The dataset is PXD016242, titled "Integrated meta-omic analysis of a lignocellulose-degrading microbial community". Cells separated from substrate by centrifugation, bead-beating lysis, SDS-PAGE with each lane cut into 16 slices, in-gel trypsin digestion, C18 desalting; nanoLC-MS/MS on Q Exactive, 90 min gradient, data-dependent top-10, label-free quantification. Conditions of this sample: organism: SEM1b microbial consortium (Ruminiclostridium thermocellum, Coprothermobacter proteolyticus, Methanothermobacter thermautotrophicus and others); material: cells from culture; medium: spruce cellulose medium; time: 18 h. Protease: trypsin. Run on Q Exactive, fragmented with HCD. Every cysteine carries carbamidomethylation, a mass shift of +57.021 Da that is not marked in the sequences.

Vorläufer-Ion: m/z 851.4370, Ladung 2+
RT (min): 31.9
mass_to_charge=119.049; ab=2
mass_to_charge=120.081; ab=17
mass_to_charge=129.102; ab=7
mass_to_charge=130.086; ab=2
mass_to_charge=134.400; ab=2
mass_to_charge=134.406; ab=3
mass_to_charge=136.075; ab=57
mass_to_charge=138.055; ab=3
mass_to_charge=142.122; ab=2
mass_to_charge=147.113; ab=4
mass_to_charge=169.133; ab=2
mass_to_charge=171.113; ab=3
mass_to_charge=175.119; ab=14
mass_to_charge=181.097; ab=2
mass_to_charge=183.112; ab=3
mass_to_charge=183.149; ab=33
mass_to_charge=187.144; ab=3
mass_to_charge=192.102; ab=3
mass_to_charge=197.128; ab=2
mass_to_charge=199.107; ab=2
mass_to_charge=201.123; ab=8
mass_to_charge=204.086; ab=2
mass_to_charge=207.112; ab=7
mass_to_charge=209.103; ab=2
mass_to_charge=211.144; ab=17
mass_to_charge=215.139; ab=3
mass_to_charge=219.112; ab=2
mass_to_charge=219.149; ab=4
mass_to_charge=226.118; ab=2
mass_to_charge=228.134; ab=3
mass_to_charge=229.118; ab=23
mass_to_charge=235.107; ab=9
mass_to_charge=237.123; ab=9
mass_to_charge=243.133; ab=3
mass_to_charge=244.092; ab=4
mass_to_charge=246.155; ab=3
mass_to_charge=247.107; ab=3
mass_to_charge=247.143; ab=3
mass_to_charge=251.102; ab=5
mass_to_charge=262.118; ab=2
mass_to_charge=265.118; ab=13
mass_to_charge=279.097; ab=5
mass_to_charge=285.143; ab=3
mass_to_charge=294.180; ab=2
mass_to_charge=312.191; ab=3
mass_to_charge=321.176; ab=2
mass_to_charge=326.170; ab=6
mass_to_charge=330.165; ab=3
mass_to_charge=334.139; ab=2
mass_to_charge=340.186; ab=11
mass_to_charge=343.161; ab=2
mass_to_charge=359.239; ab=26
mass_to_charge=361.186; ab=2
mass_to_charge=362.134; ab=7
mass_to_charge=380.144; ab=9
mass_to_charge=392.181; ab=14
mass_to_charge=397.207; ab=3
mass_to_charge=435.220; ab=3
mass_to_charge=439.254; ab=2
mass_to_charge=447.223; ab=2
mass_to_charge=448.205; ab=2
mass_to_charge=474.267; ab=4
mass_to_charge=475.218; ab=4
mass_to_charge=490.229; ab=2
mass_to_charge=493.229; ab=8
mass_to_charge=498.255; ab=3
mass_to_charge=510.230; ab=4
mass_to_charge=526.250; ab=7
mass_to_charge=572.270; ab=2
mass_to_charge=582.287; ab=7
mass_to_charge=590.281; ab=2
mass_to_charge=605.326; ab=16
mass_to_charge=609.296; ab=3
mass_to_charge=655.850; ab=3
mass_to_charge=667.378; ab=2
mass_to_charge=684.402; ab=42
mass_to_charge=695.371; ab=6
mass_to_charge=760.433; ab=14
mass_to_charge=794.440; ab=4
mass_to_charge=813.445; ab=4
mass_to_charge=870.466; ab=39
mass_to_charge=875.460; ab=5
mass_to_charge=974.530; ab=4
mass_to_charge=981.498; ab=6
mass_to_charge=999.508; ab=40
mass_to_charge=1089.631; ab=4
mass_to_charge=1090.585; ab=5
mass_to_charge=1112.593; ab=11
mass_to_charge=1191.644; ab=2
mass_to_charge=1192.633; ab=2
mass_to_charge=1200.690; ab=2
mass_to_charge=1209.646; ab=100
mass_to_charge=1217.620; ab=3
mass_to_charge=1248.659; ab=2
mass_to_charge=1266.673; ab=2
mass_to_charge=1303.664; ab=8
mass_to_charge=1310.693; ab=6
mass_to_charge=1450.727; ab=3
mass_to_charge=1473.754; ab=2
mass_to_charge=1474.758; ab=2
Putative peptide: IDYTPIEGEPIDLAR
Estimated confidence: very high
PTMs: none
Formula: C76H120N18O26
Error: -1.6 ppm
Backbone bonds with an ion: 12 of 14
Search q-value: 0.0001
Source protein: Ribonuclease J (rnj, A3DF05)
Species: Acetivibrio thermocellus
Order not fixed by the main ion series: I1-D2, P10-I11
Fragment assignments: [(136.08, "imm. Y"), (171.11, "internal TP-CO"), (175.12, "y1"), (181.10, "internal TP-H2O"), (183.15, "internal PI-CO"), (199.11, "internal TP"), (201.12, "a2"), (211.14, "internal PI"), (215.14, "internal IE-CO"), (229.12, "b2"), (237.12, "internal YT-CO"), (243.13, "internal IE"), (246.16, "y2"), (247.11, "internal YT-H2O"), (251.10, "internal DY-CO"), (265.12, "internal YT"), (279.10, "internal DY"), (294.18, "internal TPI-H2O"), (312.19, "internal TPI"), (326.17, "internal PID"), (340.19, "internal PIE"), (359.24, "y3"), (362.13, "internal DYT-H2O"), (380.14, "internal DYT"), (392.18, "b3"), (397.21, "internal PIEG"), (439.25, "internal PIDL"), (474.27, "y4"), (475.22, "b4-H2O"), (493.23, "b4"), (526.25, "internal PIEGE"), (572.27, "b5-H2O"), (590.28, "b5"), (605.33, "y11++"), (655.85, "y12++"), (667.38, "y6-NH3"), (684.40, "y6"), (813.45, "y7"), (870.47, "y8"), (981.50, "y9-H2O"), (999.51, "y9"), (1112.59, "y10"), (1191.64, "y11-H2O"), (1209.65, "y11"), (1310.69, "y12"), (1473.75, "y13"), (1474.76, "y13 M+1")]